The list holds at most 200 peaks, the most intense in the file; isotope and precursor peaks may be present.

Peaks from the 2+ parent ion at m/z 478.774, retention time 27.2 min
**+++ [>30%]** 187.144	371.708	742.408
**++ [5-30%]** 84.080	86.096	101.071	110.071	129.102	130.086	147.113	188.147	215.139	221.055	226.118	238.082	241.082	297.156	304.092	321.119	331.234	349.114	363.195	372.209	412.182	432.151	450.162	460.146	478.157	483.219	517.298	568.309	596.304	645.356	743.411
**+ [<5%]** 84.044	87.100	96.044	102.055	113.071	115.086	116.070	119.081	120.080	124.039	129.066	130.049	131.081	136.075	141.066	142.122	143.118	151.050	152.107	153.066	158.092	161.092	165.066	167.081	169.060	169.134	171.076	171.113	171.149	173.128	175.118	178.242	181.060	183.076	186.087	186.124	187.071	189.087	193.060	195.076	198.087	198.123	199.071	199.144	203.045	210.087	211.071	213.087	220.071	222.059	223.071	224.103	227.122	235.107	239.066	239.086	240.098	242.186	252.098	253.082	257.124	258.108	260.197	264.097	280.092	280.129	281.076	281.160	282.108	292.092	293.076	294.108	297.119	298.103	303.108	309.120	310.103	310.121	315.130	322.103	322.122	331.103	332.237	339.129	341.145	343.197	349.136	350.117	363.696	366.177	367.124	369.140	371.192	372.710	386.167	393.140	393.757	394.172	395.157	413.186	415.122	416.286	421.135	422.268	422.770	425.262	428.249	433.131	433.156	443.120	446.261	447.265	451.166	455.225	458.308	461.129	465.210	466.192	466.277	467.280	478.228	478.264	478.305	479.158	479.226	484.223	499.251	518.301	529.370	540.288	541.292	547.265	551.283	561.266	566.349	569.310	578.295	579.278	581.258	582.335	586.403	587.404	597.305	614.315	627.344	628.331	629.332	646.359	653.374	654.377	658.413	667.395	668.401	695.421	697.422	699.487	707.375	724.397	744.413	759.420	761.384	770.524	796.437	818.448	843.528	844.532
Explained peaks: y1 +K = 147.113; y2 +L = 260.197; y3 +A = 331.234; y4 +D = 446.261; y5 +A = 517.298; y6 +Q = 645.356; y7 +P = 742.408; y7++ = 371.708; y8++ +I = 428.249; b2 +TI = 215.139; y1-H2O = 129.102; y1-NH3 = 130.086; y2-H2O = 242.186; y6-H2O = 627.344; y6-NH3 = 628.331; y7-H2O = 724.397; y7-NH3++ = 363.195; a2 = 187.144; int AD = 187.071; int PQ-CO = 198.123; int PQ = 226.118; int ADA = 258.108; int PQA = 297.156; int QAD = 315.130; int ADAL = 371.192; int QADA = 386.167; int PQAD = 412.182; int PQADA = 483.219; int PQADAL = 596.304; Imm-Q-NH3 = 84.044; Imm-K-NH3 = 84.080; Imm-L/I = 86.096; Imm-Q = 101.071; Imm-L/I 13C = 87.100; a2 13C = 188.147; int PQ 13C = 227.122; y3 13C = 332.237; y7-NH3++ 13C = 363.696; y7++ 13C = 372.209; y7++ 13C2 = 372.710; int PQAD 13C = 413.186; y4 13C = 447.265; int PQADA 13C = 484.223; y5 13C = 518.301; int PQADAL 13C = 597.305; y6-NH3 13C = 629.332; y6 13C = 646.359; y7 13C = 743.411; y7 13C2 = 744.413
Match: TIPQADALK - 99%
PTMs: none
Calculated monoisotopic mass: 955.5338 Da
Share of listed intensity explained: 59%
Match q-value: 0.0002
Source protein: Adenylate kinase (adk, A0A0H5B5V6)
Location: 91-99
Taxon: Prevotella intermedia
Observed mass: 955.533 Da
Order taken from the database: none
Looks chimeric with: IGKELGVLK (2+), giving b2 = 171.113; y4 = 416.286; y5 = 529.370; y6 = 658.413; b7 = 697.422; y8 = 843.528

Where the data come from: Organism(s): Prevotella intermedia ATCC 25611 = DSM 20706. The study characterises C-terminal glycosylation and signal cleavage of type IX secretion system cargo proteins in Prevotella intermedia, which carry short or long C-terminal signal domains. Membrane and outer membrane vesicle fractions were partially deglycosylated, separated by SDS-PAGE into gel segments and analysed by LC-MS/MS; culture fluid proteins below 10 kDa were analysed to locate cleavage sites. Conditions of this sample: strain: ATCC 25611; medium: brain-heart infusion and tryptic soy broth with hemin, vitamin K and cysteine; time: 24 h growth. Proteins were subjected to digestion with trypsin. The instrument used was Orbitrap Fusion Lumos.